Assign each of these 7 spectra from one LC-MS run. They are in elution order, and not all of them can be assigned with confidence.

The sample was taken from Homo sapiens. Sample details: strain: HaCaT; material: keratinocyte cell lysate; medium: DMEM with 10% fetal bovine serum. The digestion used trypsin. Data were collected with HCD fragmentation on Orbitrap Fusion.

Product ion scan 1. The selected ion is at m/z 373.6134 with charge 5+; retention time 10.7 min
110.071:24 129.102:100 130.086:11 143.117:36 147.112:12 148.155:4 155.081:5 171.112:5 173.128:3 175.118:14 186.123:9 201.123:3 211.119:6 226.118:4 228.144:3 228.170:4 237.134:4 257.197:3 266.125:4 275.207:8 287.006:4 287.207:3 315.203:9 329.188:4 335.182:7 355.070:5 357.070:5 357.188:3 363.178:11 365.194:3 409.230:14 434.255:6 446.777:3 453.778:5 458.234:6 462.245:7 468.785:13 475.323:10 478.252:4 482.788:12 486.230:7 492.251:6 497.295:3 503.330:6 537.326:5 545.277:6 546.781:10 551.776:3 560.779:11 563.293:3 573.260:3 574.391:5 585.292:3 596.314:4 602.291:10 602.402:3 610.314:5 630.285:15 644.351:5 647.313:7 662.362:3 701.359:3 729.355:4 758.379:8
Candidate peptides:
1. AVAREESGKPGAHVTVKK 90%
Mass error: -1.1 ppm; Bond coverage: 6 of 17; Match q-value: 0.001; Protein match: Heterogeneous nuclear ribonucleoproteins A2/B1 (HNRNPA2B1, P22626); Residues whose order the peaks leave open: A1-V2, A3-K9, P10-H13, T15-V16
Identified fragments:
110.071 24 imm(H)
129.102 100 y1-H2O
130.086 11 y1-NH3
143.117 36 a2
147.112 12 y1
148.155 4 n/a
155.081 5 n/a
171.112 5 b2
173.128 3 n/a
175.118 14 n/a
186.123 9 n/a
201.123 3 n/a
211.119 6 n/a
226.118 4 int. PGA
228.144 3 n/a
228.170 4 n/a
237.134 4 n/a
257.197 3 y2-H2O
266.125 4 int. GAH
275.207 8 y2
287.006 4 n/a
287.207 3 n/a
315.203 9 n/a
329.188 4 n/a
335.182 7 n/a
355.070 5 n/a
357.070 5 n/a
357.188 3 int. ARE
363.178 11 b7-H2O^2+
365.194 3 int. GAHV
409.230 14 n/a
434.255 6 n/a
446.777 3 n/a
453.778 5 n/a
458.234 6 n/a
462.245 7 int. PGAHV
468.785 13 y9^2+
475.323 10 y4
478.252 4 n/a
482.788 12 n/a
486.230 7 int. AREE
492.251 6 n/a
497.295 3 n/a
503.330 6 n/a
537.326 5 n/a
545.277 6 n/a
546.781 10 n/a
551.776 3 n/a
560.779 11 n/a
563.293 3 int. PGAHVT
573.260 3 n/a
574.391 5 y5
585.292 3 n/a
596.314 4 n/a
602.291 10 n/a
602.402 3 n/a
610.314 5 n/a
630.285 15 n/a
644.351 5 n/a
647.313 7 n/a
662.362 3 n/a
701.359 3 n/a
729.355 4 n/a
758.379 8 n/a

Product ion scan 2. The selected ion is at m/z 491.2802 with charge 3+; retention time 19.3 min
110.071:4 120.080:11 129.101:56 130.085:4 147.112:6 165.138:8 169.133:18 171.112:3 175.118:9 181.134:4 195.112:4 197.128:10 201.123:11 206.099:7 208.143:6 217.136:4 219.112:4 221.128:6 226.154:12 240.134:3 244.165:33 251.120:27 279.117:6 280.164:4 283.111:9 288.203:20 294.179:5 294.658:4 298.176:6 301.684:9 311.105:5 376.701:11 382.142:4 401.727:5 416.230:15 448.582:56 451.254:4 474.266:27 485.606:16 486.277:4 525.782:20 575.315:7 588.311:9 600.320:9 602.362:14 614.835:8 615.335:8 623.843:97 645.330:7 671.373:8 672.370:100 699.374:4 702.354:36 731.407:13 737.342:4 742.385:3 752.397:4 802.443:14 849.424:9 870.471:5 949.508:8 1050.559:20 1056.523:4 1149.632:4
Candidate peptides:
1. KPPVTFAEKGELR 99%
Mass error: -0.5 ppm; Bond coverage: 11 of 12; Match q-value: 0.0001; Protein match: Tripartite motif-containing protein 29 (TRIM29, Q14134); Residues whose order the peaks leave open: G10-E11
Identified fragments:
110.071 4 n/a
120.080 11 imm(F)
129.101 56 n/a
130.085 4 n/a
147.112 6 n/a
165.138 8 n/a
169.133 18 int. PV-CO
171.112 3 n/a
175.118 9 y1
181.134 4 n/a
195.112 4 int. PP
197.128 10 int. PV
201.123 11 int. VT
206.099 7 n/a
208.143 6 b2-H2O
217.136 4 n/a
219.112 4 int. FA
221.128 6 n/a
226.154 12 b2
240.134 3 n/a
244.165 33 n/a
251.120 27 n/a
279.117 6 n/a
280.164 4 int. PVT-H2O
283.111 9 n/a
288.203 20 y2
294.179 5 int. PPV
294.658 4 n/a
298.176 6 int. PVT
301.684 9 y5^2+
311.105 5 n/a
376.701 11 n/a
382.142 4 n/a
401.727 5 y7^2+
416.230 15 y11^3+
448.582 56 y12^3+
451.254 4 n/a
474.266 27 y4
485.606 16 parent-NH3^3+
486.277 4 n/a
525.782 20 y9^2+
575.315 7 y10^2+
588.311 9 n/a
600.320 9 n/a
602.362 14 y5
614.835 8 y11-H2O^2+
615.335 8 y11-NH3^2+
623.843 97 y11^2+
645.330 7 n/a
671.373 8 n/a
672.370 100 y12^2+
699.374 4 n/a
702.354 36 n/a
731.407 13 y6
737.342 4 n/a
742.385 3 n/a
752.397 4 n/a
802.443 14 y7
849.424 9 n/a
870.471 5 b8
949.508 8 y8
1050.559 20 y9
1056.523 4 n/a
1149.632 4 y10

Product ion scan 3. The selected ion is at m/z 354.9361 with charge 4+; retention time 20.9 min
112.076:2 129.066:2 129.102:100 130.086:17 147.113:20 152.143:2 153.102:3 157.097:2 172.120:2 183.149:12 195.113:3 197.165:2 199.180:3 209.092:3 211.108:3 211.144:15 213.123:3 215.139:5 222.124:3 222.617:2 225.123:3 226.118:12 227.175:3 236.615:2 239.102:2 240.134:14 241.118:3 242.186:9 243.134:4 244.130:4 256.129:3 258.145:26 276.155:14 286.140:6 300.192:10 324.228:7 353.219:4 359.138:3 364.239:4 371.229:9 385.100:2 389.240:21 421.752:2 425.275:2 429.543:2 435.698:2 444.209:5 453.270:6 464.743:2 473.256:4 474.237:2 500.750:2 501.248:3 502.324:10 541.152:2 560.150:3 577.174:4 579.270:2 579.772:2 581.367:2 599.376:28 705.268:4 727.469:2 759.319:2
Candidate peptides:
1. EDDVGTGAGLLEIK 60%
2. another sequence or form 40%
Identified fragments:
112.076 2 n/a
129.066 2 n/a
129.102 100 y1-H2O
130.086 17 y1-NH3
147.113 20 y1
152.143 2 n/a
153.102 3 n/a
157.097 2 n/a
172.120 2 n/a
183.149 12 n/a
195.113 3 n/a
197.165 2 n/a
199.180 3 n/a
209.092 3 n/a
211.108 3 n/a
211.144 15 n/a
213.123 3 n/a
215.139 5 n/a
222.124 3 n/a
222.617 2 n/a
225.123 3 n/a
226.118 12 n/a
227.175 3 n/a
236.615 2 n/a
239.102 2 n/a
240.134 14 n/a
241.118 3 n/a
242.186 9 y2-H2O
243.134 4 n/a
244.130 4 n/a
256.129 3 n/a
258.145 26 n/a
276.155 14 n/a
286.140 6 n/a
300.192 10 n/a
324.228 7 n/a
353.219 4 n/a
359.138 3 n/a
364.239 4 n/a
371.229 9 y3-H2O
385.100 2 n/a
389.240 21 y3
421.752 2 n/a
425.275 2 n/a
429.543 2 n/a
435.698 2 n/a
444.209 5 n/a
453.270 6 n/a
464.743 2 n/a
473.256 4 n/a
474.237 2 n/a
500.750 2 n/a
501.248 3 n/a
502.324 10 y4
541.152 2 n/a
560.150 3 n/a
577.174 4 n/a
579.270 2 n/a
579.772 2 n/a
581.367 2 n/a
599.376 28 n/a
705.268 4 n/a
727.469 2 n/a
759.319 2 n/a

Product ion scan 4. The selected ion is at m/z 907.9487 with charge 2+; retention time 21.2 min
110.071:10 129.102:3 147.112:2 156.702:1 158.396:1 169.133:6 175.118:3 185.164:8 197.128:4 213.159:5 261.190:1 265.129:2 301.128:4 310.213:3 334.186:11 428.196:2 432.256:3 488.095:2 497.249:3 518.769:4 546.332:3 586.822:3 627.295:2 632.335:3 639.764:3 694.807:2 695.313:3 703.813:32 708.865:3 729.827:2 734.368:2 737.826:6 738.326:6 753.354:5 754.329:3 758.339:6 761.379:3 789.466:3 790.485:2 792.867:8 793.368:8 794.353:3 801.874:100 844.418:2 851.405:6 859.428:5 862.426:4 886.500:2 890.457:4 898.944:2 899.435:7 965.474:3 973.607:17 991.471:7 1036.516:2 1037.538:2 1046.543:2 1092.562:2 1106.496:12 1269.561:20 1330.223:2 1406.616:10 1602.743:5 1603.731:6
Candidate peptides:
1. LVPVHYDETEAEREK 99%
Mass error: -1.0 ppm; Bond coverage: 12 of 14; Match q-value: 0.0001; Protein match: Neuroguidin (NGDN, Q8NEJ9); Residues whose order the peaks leave open: A11-E12, R13-E14
Identified fragments:
110.071 10 imm(H)
129.102 3 y1-H2O
147.112 2 y1
156.702 1 n/a
158.396 1 n/a
169.133 6 int. VP-CO
175.118 3 n/a
185.164 8 a2
197.128 4 int. VP
213.159 5 b2
261.190 1 n/a
265.129 2 n/a
301.128 4 int. HY
310.213 3 b3
334.186 11 int. PVH
428.196 2 n/a
432.256 3 y3
488.095 2 n/a
497.249 3 int. PVHY
518.769 4 n/a
546.332 3 n/a
586.822 3 n/a
627.295 2 n/a
632.335 3 y5
639.764 3 n/a
694.807 2 y11-H2O^2+
695.313 3 y11-H2O^2+ isotope
703.813 32 y11^2+
708.865 3 n/a
729.827 2 n/a
734.368 2 n/a
737.826 6 n/a
738.326 6 n/a
753.354 5 y12^2+
754.329 3 n/a
758.339 6 n/a
761.379 3 y6
789.466 3 n/a
790.485 2 n/a
792.867 8 y13-H2O^2+
793.368 8 y13-NH3^2+
794.353 3 n/a
801.874 100 y13^2+
844.418 2 y7-H2O
851.405 6 y14^2+
859.428 5 n/a
862.426 4 y7
886.500 2 n/a
890.457 4 n/a
898.944 2 parent-H2O^2+
899.435 7 parent-NH3^2+
965.474 3 n/a
973.607 17 n/a
991.471 7 y8
1036.516 2 b9-H2O
1037.538 2 n/a
1046.543 2 n/a
1092.562 2 n/a
1106.496 12 y9
1269.561 20 y10
1330.223 2 n/a
1406.616 10 y11
1602.743 5 y13
1603.731 6 n/a

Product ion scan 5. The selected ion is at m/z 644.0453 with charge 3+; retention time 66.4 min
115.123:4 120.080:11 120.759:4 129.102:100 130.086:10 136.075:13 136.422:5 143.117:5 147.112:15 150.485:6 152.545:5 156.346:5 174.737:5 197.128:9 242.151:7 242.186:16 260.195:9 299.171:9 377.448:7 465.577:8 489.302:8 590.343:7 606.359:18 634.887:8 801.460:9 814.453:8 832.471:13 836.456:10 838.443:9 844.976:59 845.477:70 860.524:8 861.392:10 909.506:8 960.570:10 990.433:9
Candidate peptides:
1. LKSSELQAIKTELTQIK 90%
Mass error: -0.3 ppm; Bond coverage: 7 of 16; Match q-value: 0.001; Protein match: RNA-binding protein Raly (RALY, Q9UKM9); Residues whose order the peaks leave open: L1-K2, S4-I9, T11-L13, T14-Q15
Identified fragments:
115.123 4 n/a
120.080 11 n/a
120.759 4 n/a
129.102 100 y1-H2O
130.086 10 y1-NH3
136.075 13 n/a
136.422 5 n/a
143.117 5 n/a
147.112 15 y1
150.485 6 n/a
152.545 5 n/a
156.346 5 n/a
174.737 5 n/a
197.128 9 n/a
242.151 7 n/a
242.186 16 b2
260.195 9 y2
299.171 9 n/a
377.448 7 n/a
465.577 8 n/a
489.302 8 y4
590.343 7 n/a
606.359 18 n/a
634.887 8 n/a
801.460 9 y14^2+
814.453 8 y7-H2O
832.471 13 y7
836.456 10 y15-NH3^2+
838.443 9 n/a
844.976 59 y15^2+
845.477 70 y15^2+ isotope
860.524 8 n/a
861.392 10 n/a
909.506 8 n/a
960.570 10 y8
990.433 9 n/a

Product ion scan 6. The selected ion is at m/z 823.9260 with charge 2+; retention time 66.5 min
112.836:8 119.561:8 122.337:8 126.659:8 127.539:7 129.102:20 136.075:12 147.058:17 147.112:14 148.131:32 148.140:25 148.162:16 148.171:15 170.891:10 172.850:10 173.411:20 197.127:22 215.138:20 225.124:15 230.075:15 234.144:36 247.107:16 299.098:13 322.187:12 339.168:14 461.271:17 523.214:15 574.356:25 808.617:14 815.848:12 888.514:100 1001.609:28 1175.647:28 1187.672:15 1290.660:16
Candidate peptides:
1. EINDC[+71.0371]IGGTVLNISK 90%
Protein match: Ribosomal L1 domain-containing protein 1 (RSL1D1, O76021)
Identified fragments:
112.836 8 n/a
119.561 8 n/a
122.337 8 n/a
126.659 8 n/a
127.539 7 n/a
129.102 20 y1-H2O
136.075 12 n/a
147.058 17 n/a
147.112 14 y1
148.131 32 n/a
148.140 25 n/a
148.162 16 n/a
148.171 15 n/a
170.891 10 n/a
172.850 10 n/a
173.411 20 n/a
197.127 22 n/a
215.138 20 a2
225.124 15 b2-H2O
230.075 15 int. ND
234.144 36 y2
247.107 16 n/a
299.098 13 n/a
322.187 12 n/a
339.168 14 b3-H2O
461.271 17 y4
523.214 15 n/a
574.356 25 y5
808.617 14 n/a
815.848 12 n/a
888.514 100 y9
1001.609 28 y10
1175.647 28 y11
1187.672 15 n/a
1290.660 16 y12

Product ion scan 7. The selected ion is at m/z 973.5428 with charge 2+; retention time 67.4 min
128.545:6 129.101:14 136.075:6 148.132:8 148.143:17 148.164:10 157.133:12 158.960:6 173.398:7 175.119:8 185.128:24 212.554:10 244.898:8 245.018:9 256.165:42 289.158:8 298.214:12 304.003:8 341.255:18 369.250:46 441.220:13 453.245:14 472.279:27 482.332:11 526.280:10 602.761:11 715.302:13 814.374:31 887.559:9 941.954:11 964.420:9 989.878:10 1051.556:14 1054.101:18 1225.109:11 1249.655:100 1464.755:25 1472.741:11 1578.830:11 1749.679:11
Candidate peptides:
1. ALAILSQPTPSLVVDHER 90%
Mass error: +4.0 ppm; Bond coverage: 8 of 17; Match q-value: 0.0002; Protein match: ATPase family AAA domain-containing protein 2 (ATAD2, Q6PL18); Residues whose order the peaks leave open: A1-L2, S6-Q7, P8-T9, P10-D15, H16-E17
Identified fragments:
128.545 6 n/a
129.101 14 n/a
136.075 6 n/a
148.132 8 n/a
148.143 17 n/a
148.164 10 n/a
157.133 12 a2
158.960 6 n/a
173.398 7 n/a
175.119 8 y1
185.128 24 b2
212.554 10 n/a
244.898 8 n/a
245.018 9 n/a
256.165 42 b3
289.158 8 n/a
298.214 12 int. LAI
304.003 8 n/a
341.255 18 a4
369.250 46 b4
441.220 13 y3
453.245 14 n/a
472.279 27 n/a
482.332 11 b5
526.280 10 y9^2+
602.761 11 n/a
715.302 13 n/a
814.374 31 n/a
887.559 9 n/a
941.954 11 n/a
964.420 9 n/a
989.878 10 n/a
1051.556 14 y9
1054.101 18 n/a
1225.109 11 n/a
1249.655 100 y11
1464.755 25 y13
1472.741 11 n/a
1578.830 11 n/a
1749.679 11 n/a